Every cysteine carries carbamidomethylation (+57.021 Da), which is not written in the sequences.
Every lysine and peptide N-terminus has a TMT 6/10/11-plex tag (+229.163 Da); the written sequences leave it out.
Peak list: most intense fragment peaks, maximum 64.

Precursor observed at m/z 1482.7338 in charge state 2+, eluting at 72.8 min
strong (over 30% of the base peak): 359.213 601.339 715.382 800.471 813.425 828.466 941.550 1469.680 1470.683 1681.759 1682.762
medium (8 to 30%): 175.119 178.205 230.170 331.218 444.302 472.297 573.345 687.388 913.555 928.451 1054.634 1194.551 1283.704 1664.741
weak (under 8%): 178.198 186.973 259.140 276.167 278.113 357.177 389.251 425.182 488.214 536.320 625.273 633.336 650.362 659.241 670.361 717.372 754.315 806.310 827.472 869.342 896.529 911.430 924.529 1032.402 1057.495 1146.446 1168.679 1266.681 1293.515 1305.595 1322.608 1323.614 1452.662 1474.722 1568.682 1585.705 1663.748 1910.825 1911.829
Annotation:
175.119	y1
276.167	y2
389.251	y3
536.320	y4
650.362	y5
813.425	y6
928.451	y7
1057.495	y8
1194.551	y9
1322.608	y10
1469.680	y11
1681.759	y13
1910.825	y15
359.213	b1
472.297	b2
601.339	b3
715.382	b4
828.466	b5
941.550	b6
1054.634	b7
1168.679	b8
1283.704	b9
259.140	y2-NH3
633.336	y5-NH3
911.430	y7-NH3
1305.595	y10-NH3
1452.662	y11-NH3
1663.748	y13-H2O
1664.741	y13-NH3
924.529	b6-NH3
1266.681	b9-NH3
331.218	a1
444.302	a2
573.345	a3
687.388	a4
800.471	a5
913.555	a6
278.113	YN internal
357.177	IEN internal
425.182	YNF internal
488.214	PDFQ internal
625.273	PDFQH internal
754.315	PDFQHE internal
230.170	cleaved tag
1323.614	y10+i
1470.683	y11+i
1682.762	y13+i
1911.829	y15+i
Rank 1: EIENLILNDPDFQHEDYNFLTR, 0.99
Modified residues: only the fixed ones | Elemental formula: C130[13C]4H199N32[15N]O43 | Precursor mass error: +0.9 ppm | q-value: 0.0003 | Order not shown by the fragments: P10-D11

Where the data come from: The specimen is from Mus musculus. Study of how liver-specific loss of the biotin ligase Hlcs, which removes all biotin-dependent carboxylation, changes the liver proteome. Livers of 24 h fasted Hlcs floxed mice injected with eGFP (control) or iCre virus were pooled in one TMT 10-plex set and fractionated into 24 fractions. Experimental condition: run type: fraction series; material: liver; genotype: Hlcs floxed; time: 24 h fasted; tmt mix: eGFP-injected control and iCre-injected Hlcs liver knockout; fraction: 14. Proteins were proteolysed with trypsin. Setup: Orbitrap Fusion Lumos, HCD.